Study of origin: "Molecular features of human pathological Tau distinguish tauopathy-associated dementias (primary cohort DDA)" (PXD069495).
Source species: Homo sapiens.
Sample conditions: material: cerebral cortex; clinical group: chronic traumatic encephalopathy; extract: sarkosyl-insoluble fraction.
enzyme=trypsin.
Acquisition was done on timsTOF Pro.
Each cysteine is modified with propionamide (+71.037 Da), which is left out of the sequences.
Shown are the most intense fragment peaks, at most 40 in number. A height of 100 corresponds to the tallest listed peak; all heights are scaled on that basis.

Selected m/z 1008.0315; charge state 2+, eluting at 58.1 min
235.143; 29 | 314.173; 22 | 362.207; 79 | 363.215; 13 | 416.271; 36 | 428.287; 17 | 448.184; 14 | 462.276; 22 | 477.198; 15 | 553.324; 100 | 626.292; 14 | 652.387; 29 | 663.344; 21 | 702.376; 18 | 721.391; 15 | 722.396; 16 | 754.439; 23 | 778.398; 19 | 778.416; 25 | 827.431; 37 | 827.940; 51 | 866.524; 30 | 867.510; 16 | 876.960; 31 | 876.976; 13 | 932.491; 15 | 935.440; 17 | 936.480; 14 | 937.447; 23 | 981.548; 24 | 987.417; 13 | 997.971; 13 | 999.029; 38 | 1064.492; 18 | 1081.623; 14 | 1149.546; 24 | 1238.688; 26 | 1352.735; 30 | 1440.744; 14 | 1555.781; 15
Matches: {"YVVVDSGGGTVDLTVHQIR": "very strong, 99%"}
PTMs: none
Theoretical neutral mass: 2014.0484 Da
Intensity explained: 53%
Cleavages seen: 9 of 18
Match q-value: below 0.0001
Species: Homo sapiens
Fragment matches:
m/z 553.324: y4
m/z 362.207: b3
m/z 999.029: parent-H2O^2
m/z 827.431: y16^2
m/z 876.960: y17^2
m/z 1352.735: y13
m/z 866.524: y7
m/z 235.143: a2
m/z 652.387: y5
m/z 1238.688: y11
m/z 1149.546: b12
m/z 981.548: y8
m/z 314.173: internal VVD
m/z 663.344: b6
m/z 935.440: b10